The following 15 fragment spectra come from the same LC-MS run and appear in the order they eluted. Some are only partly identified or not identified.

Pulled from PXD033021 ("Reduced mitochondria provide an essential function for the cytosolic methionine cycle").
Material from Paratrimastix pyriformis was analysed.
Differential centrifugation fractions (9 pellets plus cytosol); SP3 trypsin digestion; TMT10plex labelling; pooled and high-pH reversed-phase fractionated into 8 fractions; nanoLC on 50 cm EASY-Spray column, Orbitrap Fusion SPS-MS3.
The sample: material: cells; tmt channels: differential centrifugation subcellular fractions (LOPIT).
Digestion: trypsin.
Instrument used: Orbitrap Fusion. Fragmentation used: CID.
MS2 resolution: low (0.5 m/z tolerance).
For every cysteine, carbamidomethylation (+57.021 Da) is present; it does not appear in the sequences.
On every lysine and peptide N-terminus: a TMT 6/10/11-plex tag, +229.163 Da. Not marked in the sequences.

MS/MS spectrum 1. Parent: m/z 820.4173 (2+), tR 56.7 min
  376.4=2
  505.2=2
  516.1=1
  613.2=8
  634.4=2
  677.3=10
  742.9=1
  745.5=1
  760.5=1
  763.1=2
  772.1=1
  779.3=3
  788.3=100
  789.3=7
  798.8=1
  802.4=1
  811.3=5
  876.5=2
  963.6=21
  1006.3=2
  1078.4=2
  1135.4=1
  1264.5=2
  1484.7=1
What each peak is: 634.4 -> y3 +EEK; 763.1 -> y4 +E; 963.6 -> y6 +SI; 677.3 -> b5; 1264.5 -> b10; 811.3 -> p-H2O(2+)
Match: GGM(ox)AN(deam)SIEEEK
Posterior probability: 0.99
Error: +1.5 ppm; Bond coverage: 4 of 10; Observed mass: 1638.820 Da

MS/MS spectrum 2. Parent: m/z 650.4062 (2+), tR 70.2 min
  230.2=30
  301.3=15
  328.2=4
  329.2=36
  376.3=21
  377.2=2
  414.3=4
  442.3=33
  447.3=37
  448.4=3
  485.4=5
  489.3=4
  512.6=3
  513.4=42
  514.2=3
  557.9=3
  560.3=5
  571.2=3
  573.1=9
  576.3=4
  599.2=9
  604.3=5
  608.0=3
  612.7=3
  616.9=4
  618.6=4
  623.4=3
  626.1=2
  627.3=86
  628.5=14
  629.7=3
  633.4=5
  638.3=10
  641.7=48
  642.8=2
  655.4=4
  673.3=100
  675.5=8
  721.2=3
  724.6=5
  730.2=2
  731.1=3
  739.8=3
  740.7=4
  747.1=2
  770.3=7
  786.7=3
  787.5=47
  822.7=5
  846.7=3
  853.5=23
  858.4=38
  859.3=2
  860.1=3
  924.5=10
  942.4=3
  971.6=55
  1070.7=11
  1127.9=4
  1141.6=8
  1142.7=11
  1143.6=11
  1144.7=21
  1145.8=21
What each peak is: 376.3 -> y1 +K; 447.3 -> y2 +A; 576.3 -> y3 +Q(deam); 673.3 -> y4 +P; 787.5 -> y5 +N; 858.4 -> y6 +A; 971.6 -> y7 +L; 329.2 -> b1 +V; 442.3 -> b2 +L; 513.4 -> b3 +A; 627.3 -> b4 +N; 853.5 -> b6 +PQ(deam); 924.5 -> b7 +A; 655.4 -> y4-H2O; 770.3 -> y5-NH3; 301.3 -> a1; 414.3 -> a2; 485.4 -> a3; 641.7 -> p-H2O(2+); 377.2 -> y1 13C; 448.4 -> y2 13C; 514.2 -> b3 13C; 859.3 -> y6 13C
Match: VLANPQ(deam)AK
Posterior probability: 0.99
Error: +1.1 ppm; Bond coverage: 7 of 7; Species: Paratrimastix pyriformis; Observed mass: 1298.798 Da

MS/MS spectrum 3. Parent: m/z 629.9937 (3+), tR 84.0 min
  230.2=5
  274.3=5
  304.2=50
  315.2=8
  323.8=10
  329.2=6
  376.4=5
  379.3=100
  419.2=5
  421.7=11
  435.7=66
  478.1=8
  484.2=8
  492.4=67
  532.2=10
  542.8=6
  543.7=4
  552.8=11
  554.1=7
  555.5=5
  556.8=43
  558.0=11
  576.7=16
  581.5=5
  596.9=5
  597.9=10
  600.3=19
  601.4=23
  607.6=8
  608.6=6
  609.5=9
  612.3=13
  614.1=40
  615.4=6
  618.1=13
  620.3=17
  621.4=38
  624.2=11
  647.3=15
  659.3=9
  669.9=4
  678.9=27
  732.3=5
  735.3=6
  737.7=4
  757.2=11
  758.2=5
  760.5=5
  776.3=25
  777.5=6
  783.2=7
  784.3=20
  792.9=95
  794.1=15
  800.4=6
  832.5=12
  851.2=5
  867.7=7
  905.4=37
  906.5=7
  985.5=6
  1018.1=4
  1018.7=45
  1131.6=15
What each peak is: 304.2 -> y2 +ER; 419.2 -> y3 +D; 532.2 -> y4 +I; 647.3 -> y5 +D; 776.3 -> y6 +E; 905.4 -> y7 +Q(deam); 1131.6 -> y9 +LL; 329.2 -> b1 +V; 315.2 -> b3(2+) +YH; 379.3 -> b4(2+) +Q; 435.7 -> b5(2+) +L; 492.4 -> b6(2+) +L; 556.8 -> b7(2+) +Q(deam); 621.4 -> b8(2+) +E; 678.9 -> b9(2+) +D; 735.3 -> b10(2+) +I; 792.9 -> b11(2+) +D; 669.9 -> b9-H2O(2+); 601.4 -> a3; 612.3 -> b8-H2O(2+) or b3-NH3; 624.2 -> p-H2O(3+); 777.5 -> y6 13C; 906.5 -> y7 13C
Match: VYHQLLQ(deam)EDIDER
Posterior probability: 0.99
Error: +0.8 ppm; Bond coverage: 10 of 12; Observed mass: 1886.959 Da

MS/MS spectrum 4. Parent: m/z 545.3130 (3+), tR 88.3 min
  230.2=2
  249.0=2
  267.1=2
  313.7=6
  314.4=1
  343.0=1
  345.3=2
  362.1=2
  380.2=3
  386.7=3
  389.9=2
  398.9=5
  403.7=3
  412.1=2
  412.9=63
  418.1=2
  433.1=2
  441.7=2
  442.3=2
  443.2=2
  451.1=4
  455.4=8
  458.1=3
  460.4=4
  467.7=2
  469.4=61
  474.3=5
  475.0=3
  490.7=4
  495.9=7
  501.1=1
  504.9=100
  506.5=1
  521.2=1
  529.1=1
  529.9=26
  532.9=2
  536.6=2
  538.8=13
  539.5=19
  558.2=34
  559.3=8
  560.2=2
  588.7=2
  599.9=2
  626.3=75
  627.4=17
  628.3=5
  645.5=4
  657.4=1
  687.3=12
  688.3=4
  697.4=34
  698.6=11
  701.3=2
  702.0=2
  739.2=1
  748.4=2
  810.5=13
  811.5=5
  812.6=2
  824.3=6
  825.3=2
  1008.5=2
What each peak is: 345.3 -> y3 +IGR; 458.1 -> y4 +L; 626.3 -> y6 +PA; 313.7 -> y6(2+); 697.4 -> y7 +A; 810.5 -> y8 +L; 474.3 -> y9(2+) +H; 538.8 -> y10(2+) +E; 558.2 -> b3 +NVN(deam); 687.3 -> b4 +E; 824.3 -> b5 +H; 412.9 -> b5(2+); 469.4 -> b6(2+) +L; 1008.5 -> b7 +A; 504.9 -> b7(2+); 588.7 -> b9(2+) +PA; 645.5 -> b10(2+) +L; 702.0 -> b11(2+) +I; 529.9 -> y10-H2O(2+); 539.5 -> p-H2O(3+); 559.3 -> b3 13C; 627.4 -> y6 13C; 688.3 -> b4 13C; 811.5 -> y8 13C; 825.3 -> b5 13C
Match: NVN(deam)EHLAPALIGR
Posterior probability: 0.75
Alternatives: N(deam)VNEHLAPALIGR, probability 0.25
The doubt is over which residue is modified.
Species: Paratrimastix pyriformis; Observed mass: 1632.917 Da

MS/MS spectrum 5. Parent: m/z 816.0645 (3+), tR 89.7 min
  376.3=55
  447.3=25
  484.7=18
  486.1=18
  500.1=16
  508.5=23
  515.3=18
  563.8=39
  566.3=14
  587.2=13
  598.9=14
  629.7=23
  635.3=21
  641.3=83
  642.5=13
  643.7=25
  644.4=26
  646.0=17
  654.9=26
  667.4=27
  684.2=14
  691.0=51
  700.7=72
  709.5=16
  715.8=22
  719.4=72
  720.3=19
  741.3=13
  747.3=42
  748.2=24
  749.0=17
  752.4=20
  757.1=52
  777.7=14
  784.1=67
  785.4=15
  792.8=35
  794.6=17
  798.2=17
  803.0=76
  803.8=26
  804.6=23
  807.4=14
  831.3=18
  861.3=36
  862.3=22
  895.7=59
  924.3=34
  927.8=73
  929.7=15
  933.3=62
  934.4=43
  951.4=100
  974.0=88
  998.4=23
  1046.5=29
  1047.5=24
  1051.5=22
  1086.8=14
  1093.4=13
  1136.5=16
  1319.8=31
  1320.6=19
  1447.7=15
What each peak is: 587.2 -> y5; 747.3 -> y6 +C; 933.3 -> y7 +W; 1046.5 -> y8 +L; 1319.8 -> y10 +CL; 1447.7 -> y11 +Q; 792.8 -> y12(2+) +H; 861.3 -> b7; 998.4 -> b8 +H; 563.8 -> b9(2+) +Q; 643.7 -> b10(2+) +C; 700.7 -> b11(2+) +L; 757.1 -> b12(2+) +L; 1086.8 -> b17(2+); 1136.5 -> b18(2+) +V; 748.2 -> y6 13C; 862.3 -> b7 13C; 934.4 -> y7 13C; 1047.5 -> y8 13C; 1320.6 -> y10 13C
Match: GAGMTVDHQCLLWCNQAVR isolated at M+1
Posterior probability: 0.98
Bond coverage: 10 of 18; Species: Paratrimastix pyriformis; Observed mass: 2445.172 Da (M+1 peak)

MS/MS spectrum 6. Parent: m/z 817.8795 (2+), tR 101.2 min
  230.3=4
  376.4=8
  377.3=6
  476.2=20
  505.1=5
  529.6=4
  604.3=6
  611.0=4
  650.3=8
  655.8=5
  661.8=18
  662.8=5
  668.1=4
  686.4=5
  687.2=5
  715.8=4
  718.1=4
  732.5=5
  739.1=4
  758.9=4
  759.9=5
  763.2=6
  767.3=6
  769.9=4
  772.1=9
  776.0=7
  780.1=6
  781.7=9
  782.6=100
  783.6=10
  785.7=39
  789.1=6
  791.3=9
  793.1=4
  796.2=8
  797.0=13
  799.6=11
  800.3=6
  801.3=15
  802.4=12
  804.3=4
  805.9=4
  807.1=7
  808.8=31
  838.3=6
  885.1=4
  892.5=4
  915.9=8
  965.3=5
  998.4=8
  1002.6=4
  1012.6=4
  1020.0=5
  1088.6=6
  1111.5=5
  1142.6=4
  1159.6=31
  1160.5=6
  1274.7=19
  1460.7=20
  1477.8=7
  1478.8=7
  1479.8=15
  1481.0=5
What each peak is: 1088.6 -> y9; 1159.6 -> y10 +A; 1274.7 -> y11 +D; 476.2 -> b2 +MD; 604.3 -> b4 +AG; 767.3 -> b5 +Y; 838.3 -> b6 +A; 998.4 -> b7 +C; 1111.5 -> b8 +I; 1460.7 -> b11 +SFD; 1142.6 -> y10-NH3; 808.8 -> p-H2O(2+); 1160.5 -> y10 13C
Match: MDAGYACISFDR
Posterior probability: 0.99
Error: +0.8 ppm; Bond coverage: 9 of 11; Species: Paratrimastix pyriformis; Observed mass: 1633.744 Da

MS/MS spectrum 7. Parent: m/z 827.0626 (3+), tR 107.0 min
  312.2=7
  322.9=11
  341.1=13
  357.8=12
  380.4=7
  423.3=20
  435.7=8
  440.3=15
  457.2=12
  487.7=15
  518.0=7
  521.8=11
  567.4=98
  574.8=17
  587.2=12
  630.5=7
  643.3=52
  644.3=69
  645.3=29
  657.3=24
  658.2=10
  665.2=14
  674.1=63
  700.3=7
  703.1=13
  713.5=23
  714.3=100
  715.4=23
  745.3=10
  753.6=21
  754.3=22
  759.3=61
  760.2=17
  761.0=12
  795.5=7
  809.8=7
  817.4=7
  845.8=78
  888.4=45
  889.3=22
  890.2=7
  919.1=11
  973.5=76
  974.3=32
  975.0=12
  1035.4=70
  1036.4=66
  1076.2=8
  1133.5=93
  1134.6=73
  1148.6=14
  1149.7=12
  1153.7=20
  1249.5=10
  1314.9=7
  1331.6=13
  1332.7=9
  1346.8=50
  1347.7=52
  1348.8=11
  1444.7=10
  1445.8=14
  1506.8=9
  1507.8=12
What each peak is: 312.2 -> y2 +HR; 440.3 -> y4 +GA; 587.2 -> y5 +F; 644.3 -> y6 +G; 322.9 -> y6(2+); 759.3 -> y7 +N(deam); 380.4 -> y7(2+); 888.4 -> y8 +E; 1035.4 -> y9 +F; 1148.6 -> y10 +L; 574.8 -> y10(2+); 1249.5 -> y11 +T; 1346.8 -> y12 +P; 674.1 -> y12(2+); 754.3 -> y13(2+) +C; 919.1 -> y16(2+) +AMQ; 1076.2 -> y20(2+); 457.2 -> b3 +VGA; 643.3 -> b5 +GE; 714.3 -> b6 +A; 357.8 -> b6(2+); 973.5 -> b8 +MQ; 1133.5 -> b9 +C; 567.4 -> b9(2+); 1331.6 -> b11 +PT; 1444.7 -> b12 +L; 435.7 -> y8-H2O(2+); 657.3 -> b11-H2O(2+); 817.4 -> a7; 423.3 -> b7(2+) or y4-NH3; 745.3 -> y13-NH3(2+) or y13-H2O(2+); 645.3 -> y6 13C; 715.4 -> b6 13C; 760.2 -> y7 13C; 889.3 -> y8 13C; 974.3 -> b8 13C; 1134.6 -> b9 13C; 1149.7 -> y10 13C; 1332.7 -> b11 13C; 1347.7 -> y12 13C
Match: VGAGEAMQCPTLFEN(deam)GFGAHR
Posterior probability: 0.95
Error: +1.5 ppm; Bond coverage: 15 of 20; Species: Paratrimastix pyriformis; Observed mass: 2478.166 Da

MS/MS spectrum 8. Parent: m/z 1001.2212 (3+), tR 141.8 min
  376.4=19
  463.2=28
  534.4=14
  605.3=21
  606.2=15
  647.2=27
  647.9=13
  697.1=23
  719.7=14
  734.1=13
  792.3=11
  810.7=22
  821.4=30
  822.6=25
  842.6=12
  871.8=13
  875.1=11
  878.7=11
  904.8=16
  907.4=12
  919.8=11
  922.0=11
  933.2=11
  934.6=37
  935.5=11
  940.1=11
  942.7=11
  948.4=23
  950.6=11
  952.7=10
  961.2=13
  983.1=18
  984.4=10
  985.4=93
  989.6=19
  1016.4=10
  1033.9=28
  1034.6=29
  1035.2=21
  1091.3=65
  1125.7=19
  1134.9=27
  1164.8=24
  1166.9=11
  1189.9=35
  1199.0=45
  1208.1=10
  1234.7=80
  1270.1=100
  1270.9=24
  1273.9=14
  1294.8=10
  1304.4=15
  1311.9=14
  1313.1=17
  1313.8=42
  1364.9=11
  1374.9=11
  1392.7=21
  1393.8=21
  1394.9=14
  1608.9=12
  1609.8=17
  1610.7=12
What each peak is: 463.2 -> y2 +SK; 534.4 -> y3 +A; 605.3 -> y4 +A; 821.4 -> y6 +SE; 934.6 -> y7 +I; 1608.9 -> y13; 1164.8 -> b9; 1392.7 -> b11 +EV; 697.1 -> b11(2+); 1033.9 -> b17(2+); 1199.0 -> b20(2+) +ISE; 1270.1 -> b22(2+) +AA; 1313.1 -> b23(2+) +S; 1189.9 -> b20-H2O(2+); 935.5 -> y7 13C; 1393.8 -> b11 13C
Match: HWIASLAGVEVPSEYVVISEAASK isolated at M+1
Posterior probability: 0.99
Bond coverage: 8 of 23; Species: Paratrimastix pyriformis; Observed mass: 3000.642 Da (M+1 peak)

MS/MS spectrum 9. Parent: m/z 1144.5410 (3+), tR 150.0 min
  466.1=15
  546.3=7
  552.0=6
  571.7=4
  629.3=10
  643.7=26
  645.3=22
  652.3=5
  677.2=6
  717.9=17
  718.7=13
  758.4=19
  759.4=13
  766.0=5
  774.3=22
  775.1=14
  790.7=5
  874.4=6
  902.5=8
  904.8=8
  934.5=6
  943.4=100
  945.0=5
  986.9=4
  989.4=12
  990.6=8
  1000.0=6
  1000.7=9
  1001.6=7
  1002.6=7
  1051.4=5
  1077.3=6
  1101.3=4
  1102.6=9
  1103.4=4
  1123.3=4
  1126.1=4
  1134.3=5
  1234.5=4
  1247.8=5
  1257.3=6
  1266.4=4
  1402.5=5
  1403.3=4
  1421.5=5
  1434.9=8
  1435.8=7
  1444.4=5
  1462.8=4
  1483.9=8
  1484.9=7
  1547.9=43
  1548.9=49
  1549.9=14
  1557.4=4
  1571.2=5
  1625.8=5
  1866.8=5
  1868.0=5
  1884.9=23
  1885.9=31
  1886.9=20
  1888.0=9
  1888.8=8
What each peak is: 466.1 -> y4; 629.3 -> y5 +Y; 902.5 -> y7 +CL; 989.4 -> y8 +S; 1884.9 -> y15; 943.4 -> y15(2+); 546.3 -> b3 +SQT; 645.3 -> b4 +V; 758.4 -> b5 +I; 717.9 -> b12(2+); 1547.9 -> b13 +I; 904.8 -> b15(2+) +PY; 1483.9 -> b24(2+); 1557.4 -> b25(2+) +F; 1866.8 -> y15-H2O; 1102.6 -> y9 or b8; 1434.9 -> b12 or y25-H2O(2+); 990.6 -> y8 13C; 1885.9 -> y15 13C
Match: SQTVIDQTGSGMIPYYDEDLSCLYFGSR
Posterior probability: 0.90
Error: +3.2 ppm; Bond coverage: 11 of 27; Species: Paratrimastix pyriformis; Observed mass: 3430.601 Da

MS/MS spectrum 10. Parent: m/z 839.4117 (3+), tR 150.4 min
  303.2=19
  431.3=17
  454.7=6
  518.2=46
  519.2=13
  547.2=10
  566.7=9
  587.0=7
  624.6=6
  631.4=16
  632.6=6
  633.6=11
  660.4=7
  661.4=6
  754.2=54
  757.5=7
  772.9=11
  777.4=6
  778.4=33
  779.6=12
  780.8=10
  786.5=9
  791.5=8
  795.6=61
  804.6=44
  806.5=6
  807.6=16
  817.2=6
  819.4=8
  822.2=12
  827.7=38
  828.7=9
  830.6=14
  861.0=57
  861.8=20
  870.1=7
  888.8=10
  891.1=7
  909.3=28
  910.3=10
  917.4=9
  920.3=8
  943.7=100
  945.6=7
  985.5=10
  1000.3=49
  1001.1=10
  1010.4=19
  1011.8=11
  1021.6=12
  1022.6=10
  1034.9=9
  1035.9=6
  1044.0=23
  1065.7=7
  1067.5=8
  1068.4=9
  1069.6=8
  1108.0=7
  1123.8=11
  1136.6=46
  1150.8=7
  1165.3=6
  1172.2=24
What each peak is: 303.2 -> y3 +GAR; 431.3 -> y4 +Q; 518.2 -> y5 +S; 631.4 -> y6 +L; 778.4 -> y7 +F; 909.3 -> y8 +M; 1010.4 -> y9 +T; 807.6 -> b6; 1021.6 -> b8 +TL; 1150.8 -> b9 +E; 633.6 -> b10(2+) +D; 754.2 -> b12(2+) +QL; 804.6 -> b13(2+) +T; 870.1 -> b14(2+) +M; 943.7 -> b15(2+) +F; 1000.3 -> b16(2+) +L; 547.2 -> b3-H2O; 795.6 -> b13-H2O(2+); 861.0 -> b14-H2O(2+); 519.2 -> y5 13C; 910.3 -> y8 13C; 1022.6 -> b8 13C
Match: GMM(ox)GGQTLEDQLTMFLSQGAR
Posterior probability: 0.55
Alternatives: GM(ox)MGGQTLEDQLTMFLSQGAR, probability 0.45
The doubt is over which residue is modified.
Species: Paratrimastix pyriformis; Observed mass: 2515.213 Da

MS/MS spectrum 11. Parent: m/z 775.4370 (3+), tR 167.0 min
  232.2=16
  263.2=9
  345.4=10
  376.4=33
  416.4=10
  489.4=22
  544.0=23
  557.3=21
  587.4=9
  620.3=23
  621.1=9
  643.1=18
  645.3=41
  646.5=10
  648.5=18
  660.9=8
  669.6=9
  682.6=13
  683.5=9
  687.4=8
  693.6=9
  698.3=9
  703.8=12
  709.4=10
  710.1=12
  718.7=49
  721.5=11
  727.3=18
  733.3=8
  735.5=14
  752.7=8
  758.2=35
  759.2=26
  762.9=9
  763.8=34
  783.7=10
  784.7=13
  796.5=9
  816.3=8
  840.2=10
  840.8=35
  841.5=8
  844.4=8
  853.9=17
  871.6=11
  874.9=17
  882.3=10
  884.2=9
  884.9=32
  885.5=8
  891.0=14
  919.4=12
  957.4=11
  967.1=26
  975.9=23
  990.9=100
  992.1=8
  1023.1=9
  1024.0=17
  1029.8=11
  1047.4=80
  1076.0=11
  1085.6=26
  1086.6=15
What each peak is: 232.2 -> y2 +GR; 645.3 -> y6; 758.2 -> y7 +I; 620.3 -> y12(2+); 841.5 -> y16(2+); 957.4 -> b6; 1085.6 -> b7 +Q; 648.5 -> b9(2+) +PL; 727.3 -> b11(2+) +SA; 783.7 -> b12(2+) +L; 840.8 -> b13(2+) +I; 891.0 -> b14(2+) +T; 990.9 -> b16(2+) +QA; 1047.4 -> b17(2+) +L; 718.7 -> b11-H2O(2+); 646.5 -> y6 13C; 1086.6 -> b7 13C
Match: WLNQAN(deam)QPLSALITQALGR
Posterior probability: 0.60
Alternatives: WLNQ(deam)ANQPLSALITQALGR, probability 0.15; WLNQANQ(deam)PLSALITQALGR, probability 0.10; WLN(deam)QANQPLSALITQALGR, probability 0.10
The doubt is over which residue is modified.
Species: Paratrimastix pyriformis; Observed mass: 2323.289 Da

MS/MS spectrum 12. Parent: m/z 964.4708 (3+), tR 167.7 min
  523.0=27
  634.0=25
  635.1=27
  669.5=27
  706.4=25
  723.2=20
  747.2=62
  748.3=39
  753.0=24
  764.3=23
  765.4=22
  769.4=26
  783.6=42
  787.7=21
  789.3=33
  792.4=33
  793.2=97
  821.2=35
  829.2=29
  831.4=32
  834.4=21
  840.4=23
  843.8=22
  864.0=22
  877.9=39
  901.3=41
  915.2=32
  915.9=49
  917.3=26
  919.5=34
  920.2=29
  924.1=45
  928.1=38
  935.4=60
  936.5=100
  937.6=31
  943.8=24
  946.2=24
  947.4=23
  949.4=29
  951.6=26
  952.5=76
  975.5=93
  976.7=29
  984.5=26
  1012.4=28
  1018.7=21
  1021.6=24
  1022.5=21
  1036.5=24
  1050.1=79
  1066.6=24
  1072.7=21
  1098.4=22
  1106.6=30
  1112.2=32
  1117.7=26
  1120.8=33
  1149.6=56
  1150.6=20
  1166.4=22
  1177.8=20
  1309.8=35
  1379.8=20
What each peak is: 634.0 -> y5; 792.4 -> y7 +SA; 723.2 -> b4; 935.4 -> b6 +LV; 1149.6 -> b8 +TI; 747.2 -> b12(2+); 821.2 -> b13(2+) +F; 984.5 -> b16(2+) +LTL; 1050.1 -> b17(2+) +M; 706.4 -> b4-NH3; 975.5 -> b16-H2O(2+); 1177.8 -> b20-H2O(2+); 928.1 -> y17(2+) or b15(2+); 1036.5 -> y9 or b7; 1150.6 -> b8 13C
Match: NDYTLVTIGDDGFLTLMSADNETR isolated at M+1
Posterior probability: 0.50
Alternatives: NDYTLVTIGDDGFLTLMSADN(deam)ETR, probability 0.30; another sequence or form, probability 0.20
A deamidated peptide is hard to tell from a heavier isotope of the unmodified one.
Observed mass: 2890.391 Da (M+1 peak)

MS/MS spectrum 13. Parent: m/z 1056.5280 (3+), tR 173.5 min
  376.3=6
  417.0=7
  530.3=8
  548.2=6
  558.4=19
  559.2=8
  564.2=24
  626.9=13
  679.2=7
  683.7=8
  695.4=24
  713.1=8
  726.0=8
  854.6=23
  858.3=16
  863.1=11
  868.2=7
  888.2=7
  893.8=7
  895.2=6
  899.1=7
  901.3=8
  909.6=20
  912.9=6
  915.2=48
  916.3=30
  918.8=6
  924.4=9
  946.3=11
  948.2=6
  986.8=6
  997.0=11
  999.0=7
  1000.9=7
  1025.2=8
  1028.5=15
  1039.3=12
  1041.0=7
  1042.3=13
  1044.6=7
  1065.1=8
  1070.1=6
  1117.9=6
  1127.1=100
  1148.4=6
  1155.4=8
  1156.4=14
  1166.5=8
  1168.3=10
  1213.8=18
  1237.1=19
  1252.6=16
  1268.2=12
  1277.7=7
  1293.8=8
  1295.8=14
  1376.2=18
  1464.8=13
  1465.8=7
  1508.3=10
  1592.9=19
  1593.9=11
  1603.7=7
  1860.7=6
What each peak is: 564.2 -> y4; 695.4 -> y5 +M; 858.3 -> y6 +Y; 915.2 -> y7 +G; 1028.5 -> y8 +I; 1156.4 -> y9 +Q; 1213.8 -> y10 +G; 901.3 -> y16(2+); 558.4 -> b4; 854.6 -> b7 +PAQ; 1252.6 -> b10 +PWD; 626.9 -> b10(2+); 1464.8 -> b12 +IV; 1592.9 -> b14 +GA; 912.9 -> b16(2+) +MT; 1070.1 -> b19(2+) +Q(deam)GQ; 1155.4 -> b21(2+) +IG; 997.0 -> b18-H2O(2+); 530.3 -> a4; 916.3 -> y7 13C; 1465.8 -> b12 13C; 1593.9 -> b14 13C
Match: TGGIPAQPWDIVGAMTQ(deam)GQIGYMFQNR isolated at M+1
Posterior probability: 0.85
Alternatives: another sequence or form, probability 0.15
Bond coverage: 14 of 26; Species: Paratrimastix pyriformis; Observed mass: 3166.562 Da (M+1 peak)

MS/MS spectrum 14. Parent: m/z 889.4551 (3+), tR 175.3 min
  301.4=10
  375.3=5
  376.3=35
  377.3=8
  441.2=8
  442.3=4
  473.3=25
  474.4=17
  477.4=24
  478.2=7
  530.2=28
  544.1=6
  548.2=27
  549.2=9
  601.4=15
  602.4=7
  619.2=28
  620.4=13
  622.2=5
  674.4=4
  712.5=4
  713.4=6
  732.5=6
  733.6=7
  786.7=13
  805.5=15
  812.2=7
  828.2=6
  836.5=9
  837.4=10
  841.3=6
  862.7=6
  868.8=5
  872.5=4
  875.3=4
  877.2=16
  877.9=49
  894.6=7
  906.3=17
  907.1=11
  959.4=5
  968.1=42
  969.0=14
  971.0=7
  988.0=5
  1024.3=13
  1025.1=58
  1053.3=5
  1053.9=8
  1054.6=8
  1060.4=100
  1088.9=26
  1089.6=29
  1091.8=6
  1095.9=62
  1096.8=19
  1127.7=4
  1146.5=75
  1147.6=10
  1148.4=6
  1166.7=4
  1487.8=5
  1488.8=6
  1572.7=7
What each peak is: 376.3 -> y1 +K; 477.4 -> y2 +T; 619.2 -> y4 +AA; 732.5 -> y5 +L; 622.2 -> y9(2+); 301.4 -> b1 +A; 674.4 -> b4 +PFE; 805.5 -> b5 +M; 906.3 -> b6 +T; 1166.7 -> b8 +PY; 786.7 -> b11(2+) +Q(deam)EF; 894.6 -> b13(2+) +TD; 968.1 -> b14(2+) +F; 1024.3 -> b15(2+) +L; 1060.4 -> b16(2+) +A; 1146.5 -> b18(2+) +AT; 601.4 -> y4-H2O; 862.7 -> y6-NH3; 988.0 -> y15-H2O(2+); 548.2 -> y3 or y8(2+); 1095.9 -> b17(2+) or y8; 377.3 -> y1 13C; 478.2 -> y2 13C; 620.4 -> y4 13C; 907.1 -> b6 13C
Match: APFEMTPYQ(deam)EFTDFLAATK
Posterior probability: 0.50
Alternatives: another sequence or form, probability 0.50
Observed mass: 2665.343 Da

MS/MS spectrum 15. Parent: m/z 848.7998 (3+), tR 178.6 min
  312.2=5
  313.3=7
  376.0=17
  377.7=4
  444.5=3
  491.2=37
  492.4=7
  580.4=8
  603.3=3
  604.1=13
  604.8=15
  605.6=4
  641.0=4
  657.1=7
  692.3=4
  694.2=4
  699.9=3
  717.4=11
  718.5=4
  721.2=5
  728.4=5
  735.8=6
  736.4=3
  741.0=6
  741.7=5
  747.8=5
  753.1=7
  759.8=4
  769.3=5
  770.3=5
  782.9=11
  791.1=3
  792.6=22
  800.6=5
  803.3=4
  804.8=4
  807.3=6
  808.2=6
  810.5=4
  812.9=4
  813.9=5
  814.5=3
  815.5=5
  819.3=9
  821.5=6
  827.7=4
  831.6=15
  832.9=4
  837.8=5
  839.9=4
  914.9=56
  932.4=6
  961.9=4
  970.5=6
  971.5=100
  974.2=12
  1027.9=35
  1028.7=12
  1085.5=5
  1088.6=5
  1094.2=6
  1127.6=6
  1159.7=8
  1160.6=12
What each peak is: 376.0 -> y1 +K; 491.2 -> y2 +D; 604.1 -> y3 +L; 717.4 -> y4 +L; 974.2 -> b6; 792.6 -> b12(2+); 914.9 -> b14(2+) +LM; 971.5 -> b15(2+) +L; 1027.9 -> b16(2+) +L; 492.4 -> y2 13C; 718.5 -> y4 13C
Match: EDQVLCNAPVDLLMLLDK
Posterior probability: 0.99
Error: +1.2 ppm; Bond coverage: 6 of 17; Species: Paratrimastix pyriformis; Observed mass: 2543.378 Da